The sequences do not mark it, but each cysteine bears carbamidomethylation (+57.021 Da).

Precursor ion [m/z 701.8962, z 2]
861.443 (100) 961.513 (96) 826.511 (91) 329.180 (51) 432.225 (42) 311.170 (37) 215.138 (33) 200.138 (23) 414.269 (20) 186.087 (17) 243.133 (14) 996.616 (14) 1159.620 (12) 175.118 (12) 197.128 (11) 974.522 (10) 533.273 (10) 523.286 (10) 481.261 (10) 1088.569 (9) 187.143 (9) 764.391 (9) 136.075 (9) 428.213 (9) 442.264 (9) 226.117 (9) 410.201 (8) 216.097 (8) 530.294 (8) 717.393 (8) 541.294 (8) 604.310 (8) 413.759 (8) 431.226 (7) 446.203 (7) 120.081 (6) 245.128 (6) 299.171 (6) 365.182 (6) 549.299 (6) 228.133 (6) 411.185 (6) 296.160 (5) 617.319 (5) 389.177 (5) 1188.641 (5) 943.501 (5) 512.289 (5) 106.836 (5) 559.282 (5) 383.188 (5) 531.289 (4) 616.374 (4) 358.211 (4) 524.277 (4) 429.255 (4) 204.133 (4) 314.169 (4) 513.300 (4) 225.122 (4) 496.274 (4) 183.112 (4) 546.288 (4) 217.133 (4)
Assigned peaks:
mz,ion
961.513,y9
329.180,b3
432.225,y4
311.170,b3-H2O
215.138,b2
414.269,a4
197.128,b2-H2O
533.273,y5
481.261,y9++
187.143,a2
442.264,b4
530.294,internal PFLAT
717.393,y7
604.310,y6
120.081,imm(F)
1188.641,y11
943.501,y9-H2O
358.211,internal IPF
204.133,y2
Leading candidate: ITNIPFLATPMGK
Match confidence: good
Monoisotopic mass: 1401.7690 Da; Bonds covered: 8 of 12; Source protein: 2-hydroxyacyl-CoA lyase (AXG93_3114s1020, A0A176W849); Position in protein: 771-783; Measured neutral mass: 1401.778 Da

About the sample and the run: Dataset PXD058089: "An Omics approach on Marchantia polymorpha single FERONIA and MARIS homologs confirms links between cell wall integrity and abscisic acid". Species sampled: Marchantia polymorpha. Experimental condition: run type: fraction series; material: thallus with rhizoids; pooled conditions: Tak-1, Tak-2, Mpfer-1, Mpmri-1; extract: strong cation exchange fractionation; fraction: SCX fraction 7. Proteins were proteolysed with trypsin. Data were collected with HCD fragmentation on Q Exactive Plus.